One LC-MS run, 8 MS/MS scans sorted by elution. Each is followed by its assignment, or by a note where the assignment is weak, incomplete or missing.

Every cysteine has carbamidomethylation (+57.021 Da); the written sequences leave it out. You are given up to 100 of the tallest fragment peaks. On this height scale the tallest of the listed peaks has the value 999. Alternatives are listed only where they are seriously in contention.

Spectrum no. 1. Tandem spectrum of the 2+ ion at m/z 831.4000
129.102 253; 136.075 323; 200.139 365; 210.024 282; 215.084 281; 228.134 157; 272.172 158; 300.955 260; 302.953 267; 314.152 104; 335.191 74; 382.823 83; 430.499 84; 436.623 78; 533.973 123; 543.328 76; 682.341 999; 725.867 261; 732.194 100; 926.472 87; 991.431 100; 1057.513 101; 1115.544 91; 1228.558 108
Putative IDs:
* MTVTNGMMIPSYSTK as its M+1 isotope: 0.90
Calculated monoisotopic mass: 1659.7670 Da | Precursor neutral mass: 1660.785 Da (M+1 peak) | Order not shown by the fragments: M1-T4, N5-G6, M8-I9, P10-Y12, S13-K15
Ion assignments: 129.102 [y1-H2O], 136.075 [imm Y], 215.084 [b2-H2O], 314.152 [b3-H2O], 335.191 [y3], 682.341 [y6], 926.472 [y8], 1057.513 [y9], 1228.558 [y11]

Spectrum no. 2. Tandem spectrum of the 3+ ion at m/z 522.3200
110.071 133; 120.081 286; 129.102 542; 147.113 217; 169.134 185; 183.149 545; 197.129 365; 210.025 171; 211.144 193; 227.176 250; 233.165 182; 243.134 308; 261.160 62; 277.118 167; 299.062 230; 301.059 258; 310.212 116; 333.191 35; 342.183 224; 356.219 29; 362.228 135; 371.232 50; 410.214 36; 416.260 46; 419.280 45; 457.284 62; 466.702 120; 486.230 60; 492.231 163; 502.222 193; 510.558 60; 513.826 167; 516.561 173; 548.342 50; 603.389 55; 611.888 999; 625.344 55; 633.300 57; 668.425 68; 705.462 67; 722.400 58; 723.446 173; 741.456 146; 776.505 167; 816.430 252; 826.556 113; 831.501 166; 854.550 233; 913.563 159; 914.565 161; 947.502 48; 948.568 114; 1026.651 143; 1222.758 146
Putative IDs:
* MPIPVIHAFGILKK as its M+1 isotope: 0.99
Calculated monoisotopic mass: 1562.9371 Da | Precursor neutral mass: 1563.938 Da (M+1 peak) | Order not shown by the fragments: M1-P2, P4-V5, F9-K13
Ion assignments: 110.071 [imm H], 120.081 [imm F], 129.102 [y1-H2O], 147.113 [y1], 310.212 [internal IPV], 342.183 [b3], 457.284 [y8²⁺], 513.826 [y9²⁺], 611.888 [y11²⁺], 668.425 [y12²⁺], 705.462 [y6], 776.505 [y7], 913.563 [y8], 914.565 [y8 M+1], 1026.651 [y9], 1222.758 [y11]

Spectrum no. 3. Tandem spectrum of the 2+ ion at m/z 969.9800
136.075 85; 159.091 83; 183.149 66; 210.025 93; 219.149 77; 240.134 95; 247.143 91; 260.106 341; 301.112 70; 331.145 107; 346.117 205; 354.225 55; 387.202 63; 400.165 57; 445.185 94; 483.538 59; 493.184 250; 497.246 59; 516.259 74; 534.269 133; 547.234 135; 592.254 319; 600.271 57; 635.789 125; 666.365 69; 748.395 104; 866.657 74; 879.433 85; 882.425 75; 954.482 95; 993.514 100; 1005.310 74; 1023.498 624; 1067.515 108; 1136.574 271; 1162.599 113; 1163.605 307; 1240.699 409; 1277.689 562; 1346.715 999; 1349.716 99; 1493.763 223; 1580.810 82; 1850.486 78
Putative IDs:
* VCANFPILGSMTIQQMK as its M+1 isotope: 0.99
Calculated monoisotopic mass: 1936.9573 Da | Precursor neutral mass: 1937.945 Da (M+1 peak) | Order not shown by the fragments: V1-C2, P6-I7, G9-S10, T12-I13, Q14-K17
Ion assignments: 260.106 [b2], 331.145 [b3], 346.117 [internal CAN], 445.185 [b4], 493.184 [internal CANF], 516.259 [y4-H2O], 534.269 [y4], 592.254 [b5], 748.395 [y6], 879.433 [y7], 954.482 [b9-H2O], 1023.498 [y9], 1136.574 [y10], 1346.715 [y12], 1493.763 [y13]

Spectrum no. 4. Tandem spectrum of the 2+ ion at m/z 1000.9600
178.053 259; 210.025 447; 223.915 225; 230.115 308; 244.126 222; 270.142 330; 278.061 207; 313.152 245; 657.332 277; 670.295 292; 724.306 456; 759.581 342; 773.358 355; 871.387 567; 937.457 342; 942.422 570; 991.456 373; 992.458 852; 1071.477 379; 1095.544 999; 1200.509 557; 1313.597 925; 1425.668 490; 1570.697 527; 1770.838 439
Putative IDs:
* QTTVQEIEEAFNGFCAR as its M+1 isotope: 0.99
Calculated monoisotopic mass: 1998.9105 Da | Precursor neutral mass: 1999.905 Da (M+1 peak) | Order not shown by the fragments: Q1-T2, T3-V4, Q5-E6, N12-R17
Ion assignments: 230.115 [b2], 313.152 [b3-H2O], 670.295 [b6-NH3], 724.306 [y6], 871.387 [y7], 942.422 [y8], 991.456 [parent-H2O²⁺], 1071.477 [y9], 1200.509 [y10], 1313.597 [y11], 1570.697 [y13], 1770.838 [y15]

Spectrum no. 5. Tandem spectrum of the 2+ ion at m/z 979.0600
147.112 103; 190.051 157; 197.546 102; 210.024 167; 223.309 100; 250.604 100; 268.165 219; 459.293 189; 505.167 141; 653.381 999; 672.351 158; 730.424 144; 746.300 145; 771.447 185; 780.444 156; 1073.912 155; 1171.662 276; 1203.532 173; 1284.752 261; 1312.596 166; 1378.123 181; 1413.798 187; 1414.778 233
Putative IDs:
* ATLEKEIENITAAIAQLK as its M+1 isotope: 0.90
Calculated monoisotopic mass: 1955.0939 Da | Precursor neutral mass: 1956.105 Da (M+1 peak) | Order not shown by the fragments: A1-E4, E8-I14, A15-L17
Ion assignments: 147.112 [y1], 268.165 [b3-H2O], 459.293 [y4], 672.351 [b6], 771.447 [y14²⁺], 1171.662 [y11], 1284.752 [y12], 1413.798 [y13]

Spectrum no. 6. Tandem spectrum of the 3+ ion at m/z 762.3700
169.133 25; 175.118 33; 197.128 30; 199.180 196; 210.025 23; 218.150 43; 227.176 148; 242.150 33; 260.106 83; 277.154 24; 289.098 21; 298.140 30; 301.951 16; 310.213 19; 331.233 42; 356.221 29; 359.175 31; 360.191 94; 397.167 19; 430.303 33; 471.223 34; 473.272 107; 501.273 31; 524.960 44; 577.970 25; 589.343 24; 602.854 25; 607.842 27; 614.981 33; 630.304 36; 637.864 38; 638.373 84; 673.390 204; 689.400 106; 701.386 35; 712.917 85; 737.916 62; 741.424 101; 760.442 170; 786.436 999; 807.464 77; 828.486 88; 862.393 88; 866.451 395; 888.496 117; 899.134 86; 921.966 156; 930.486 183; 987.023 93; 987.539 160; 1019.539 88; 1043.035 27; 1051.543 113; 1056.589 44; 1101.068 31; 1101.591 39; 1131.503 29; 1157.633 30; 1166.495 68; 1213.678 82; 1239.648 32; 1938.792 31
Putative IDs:
* TSGFNEQSVSEVMQAMQVLAK as its M+1 isotope: 0.90
Calculated monoisotopic mass: 2283.0875 Da | Precursor neutral mass: 2284.088 Da (M+1 peak) | Order not shown by the fragments: T1-E11, M16-Q17, A20-K21
Ion assignments: 218.150 [y2], 331.233 [y3], 430.303 [y4], 689.400 [y6], 760.442 [y7], 888.496 [y8], 1019.539 [y9], 1101.591 [y10-NH3], 1166.495 [b11]

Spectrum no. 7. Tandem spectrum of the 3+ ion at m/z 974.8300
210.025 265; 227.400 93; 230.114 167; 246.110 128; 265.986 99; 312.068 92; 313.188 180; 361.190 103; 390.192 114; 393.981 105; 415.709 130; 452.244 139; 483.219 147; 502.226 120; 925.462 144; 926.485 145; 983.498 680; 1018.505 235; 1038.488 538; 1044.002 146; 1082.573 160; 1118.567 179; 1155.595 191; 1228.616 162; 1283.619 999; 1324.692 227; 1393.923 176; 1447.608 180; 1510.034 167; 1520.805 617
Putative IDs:
* SQGVEYMFGVVGFPVIEVGMAAQAHGIK as its M+1 isotope: 0.60
* another sequence or form: 0.40
Precursor neutral mass: 2921.468 Da (M+1 peak)
Ion assignments: 483.219 [b5-H2O], 926.485 [y9], 983.498 [y10], 1082.573 [y11], 1324.692 [y13], 1520.805 [y15]

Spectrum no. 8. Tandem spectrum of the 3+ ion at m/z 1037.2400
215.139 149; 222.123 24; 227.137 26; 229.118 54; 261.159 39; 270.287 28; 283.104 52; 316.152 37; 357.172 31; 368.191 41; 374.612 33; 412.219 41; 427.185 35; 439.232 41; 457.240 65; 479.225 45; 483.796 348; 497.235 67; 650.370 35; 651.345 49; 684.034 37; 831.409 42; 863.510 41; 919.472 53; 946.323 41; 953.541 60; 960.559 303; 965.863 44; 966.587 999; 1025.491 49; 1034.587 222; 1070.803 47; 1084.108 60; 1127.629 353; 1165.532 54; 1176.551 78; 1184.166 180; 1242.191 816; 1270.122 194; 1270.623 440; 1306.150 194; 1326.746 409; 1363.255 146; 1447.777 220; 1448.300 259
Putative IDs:
* TLGNAGIDLSVYELVQLIQDPRQPLSIR as its M+1 isotope: 0.45
* TLGNAGIDLSVYELVQIIQDPRQPLSIR as its M+1 isotope: 0.45
The sequence fits with Ile and with Leu.
Precursor neutral mass: 3108.698 Da (M+1 peak)
Ion assignments for the first candidate: 215.139 [b2], 229.118 [internal ID], 316.152 [internal DLS], 368.191 [b4-H2O], 439.232 [b5-H2O], 457.240 [b5], 483.796 [y8²⁺], 497.235 [b6-NH3], 966.587 [y8], 1034.587 [y17²⁺], 1084.108 [y18²⁺], 1127.629 [y19²⁺], 1184.166 [y20²⁺], 1326.746 [y23²⁺], 1447.777 [y26²⁺]

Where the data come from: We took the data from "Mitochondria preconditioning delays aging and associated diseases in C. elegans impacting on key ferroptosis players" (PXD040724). Material from Caenorhabditis elegans was analysed. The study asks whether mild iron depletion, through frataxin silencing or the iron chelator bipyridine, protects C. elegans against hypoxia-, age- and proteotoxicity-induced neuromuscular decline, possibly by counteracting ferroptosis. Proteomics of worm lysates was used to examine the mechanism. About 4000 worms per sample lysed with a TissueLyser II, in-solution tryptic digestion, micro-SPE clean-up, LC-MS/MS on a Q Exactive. Sample details: material: whole worms; extract: tryptic digest of worm lysate. Protease: trypsin. The instrument used was Q Exactive.